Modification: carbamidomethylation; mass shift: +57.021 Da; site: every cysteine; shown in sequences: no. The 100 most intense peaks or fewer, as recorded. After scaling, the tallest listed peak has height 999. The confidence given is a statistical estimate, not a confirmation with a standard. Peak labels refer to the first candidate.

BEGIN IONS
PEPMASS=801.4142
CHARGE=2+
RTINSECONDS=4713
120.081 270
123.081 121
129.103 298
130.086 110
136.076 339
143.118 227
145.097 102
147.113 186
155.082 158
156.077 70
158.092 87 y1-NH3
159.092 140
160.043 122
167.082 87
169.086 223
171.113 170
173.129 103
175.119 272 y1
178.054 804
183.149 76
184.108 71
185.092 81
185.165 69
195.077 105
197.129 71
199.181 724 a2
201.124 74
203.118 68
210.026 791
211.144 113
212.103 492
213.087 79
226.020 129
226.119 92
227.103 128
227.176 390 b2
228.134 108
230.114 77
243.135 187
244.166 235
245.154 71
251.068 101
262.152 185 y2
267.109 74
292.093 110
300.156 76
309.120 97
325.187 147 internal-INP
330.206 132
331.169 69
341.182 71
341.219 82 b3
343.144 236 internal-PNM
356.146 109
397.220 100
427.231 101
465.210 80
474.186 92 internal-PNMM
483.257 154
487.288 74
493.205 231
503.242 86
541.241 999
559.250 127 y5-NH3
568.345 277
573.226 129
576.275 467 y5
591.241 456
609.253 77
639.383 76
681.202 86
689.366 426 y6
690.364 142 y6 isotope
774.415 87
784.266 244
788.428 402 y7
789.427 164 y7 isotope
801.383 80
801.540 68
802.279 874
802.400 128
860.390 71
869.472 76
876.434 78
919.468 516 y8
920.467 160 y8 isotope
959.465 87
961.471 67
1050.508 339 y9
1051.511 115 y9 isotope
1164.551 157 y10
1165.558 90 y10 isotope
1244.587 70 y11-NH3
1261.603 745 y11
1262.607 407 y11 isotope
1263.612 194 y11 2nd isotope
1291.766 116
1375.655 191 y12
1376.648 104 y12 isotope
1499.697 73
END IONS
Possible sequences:
1) LINPNMMVLGQESR | 99%
Mass error: +4.6 ppm | Bond coverage: 10 of 13 | Residues whose order the peaks leave open: G10-E12

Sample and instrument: The sample: organism: Montipora capitata; material: coral tissue and skeletal matrix. Proteolytic enzyme: trypsin. Note that the data were acquired on Q Exactive with HCD fragmentation.